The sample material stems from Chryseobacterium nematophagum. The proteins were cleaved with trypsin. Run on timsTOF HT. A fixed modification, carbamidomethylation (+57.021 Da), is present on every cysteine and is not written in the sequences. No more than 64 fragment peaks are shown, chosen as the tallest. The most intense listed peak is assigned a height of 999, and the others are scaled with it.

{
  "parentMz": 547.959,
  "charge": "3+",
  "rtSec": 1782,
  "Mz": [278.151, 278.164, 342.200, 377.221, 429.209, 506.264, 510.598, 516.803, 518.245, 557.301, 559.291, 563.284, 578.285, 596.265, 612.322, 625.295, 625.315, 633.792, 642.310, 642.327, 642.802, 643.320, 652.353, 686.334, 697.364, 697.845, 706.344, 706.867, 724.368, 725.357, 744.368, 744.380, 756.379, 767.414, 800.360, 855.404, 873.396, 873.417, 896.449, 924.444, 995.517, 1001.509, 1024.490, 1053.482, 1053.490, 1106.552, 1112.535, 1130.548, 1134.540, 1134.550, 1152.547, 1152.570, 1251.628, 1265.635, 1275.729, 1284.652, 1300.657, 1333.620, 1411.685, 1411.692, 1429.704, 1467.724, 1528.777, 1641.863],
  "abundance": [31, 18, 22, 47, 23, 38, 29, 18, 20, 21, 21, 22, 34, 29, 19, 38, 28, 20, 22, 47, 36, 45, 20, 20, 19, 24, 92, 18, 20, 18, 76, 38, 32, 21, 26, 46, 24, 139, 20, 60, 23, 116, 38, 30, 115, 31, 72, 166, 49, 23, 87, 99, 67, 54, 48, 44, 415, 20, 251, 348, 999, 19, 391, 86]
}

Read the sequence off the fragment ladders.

Since the precursor at m/z 547.959 has charge 3+, its neutral mass is 1640.855 Da.

y series (read from the C-terminus; start 19.018, water plus a proton):
y2 278.151: +259.133 = possibly K + M
y3 377.221: +99.070 = V
y4 506.264: +129.043 = tentatively E
y5 643.320: +137.056 = H
y6 744.368: +101.048 = T
y7 873.417: +129.049 = E
y8 1001.509: +128.092 = K
y9 1130.548: +129.039 = E
y11 1300.657: +170.109 = possibly A + V, or G + L/I
y12 1429.704: +129.047 = E
y13 1528.777: +99.073 = V
From the last y ion to the whole peptide (MH+): 113.09 = L/I

b-ion ladder, read starting at the N-terminus, from a single proton (1.007):
b 342.200: +341.193 = residues not identified by this step
b 1265.635: +923.435 = residues not identified by this step
MH+ minus water minus the last b ion: 358.22 = residues not identified by this step

Together the steps give LVE{170.109}EKETH{129.043}V{259.133}, with each open stretch written as its mass. Each L may be isoleucine.

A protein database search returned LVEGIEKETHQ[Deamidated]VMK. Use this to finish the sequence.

GI accounts for the 170.109 gap (calc. 170.106).
Q[Deamidated] accounts for the 129.043 gap (calc. 129.043).
MK accounts for the 259.133 gap (calc. 259.135).
The whole peptide comes to 1640.844 Da, against 1640.855 measured.

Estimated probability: 99%
Assigned peaks:
y2+	278.151
b3+	342.200
y3+	377.221
y4+	506.264
y11-NH3++	642.327
y5+	643.320
y12-H2O++	706.344
y6+	744.368
y13-NH3++	756.379
y7-H2O+	855.404
y7+	873.417
y8+	1001.509
y9-H2O+	1112.535
y9+	1130.548
b11+	1265.635
y11+	1300.657
y12-H2O+	1411.685
y12+	1429.704
y13+	1528.777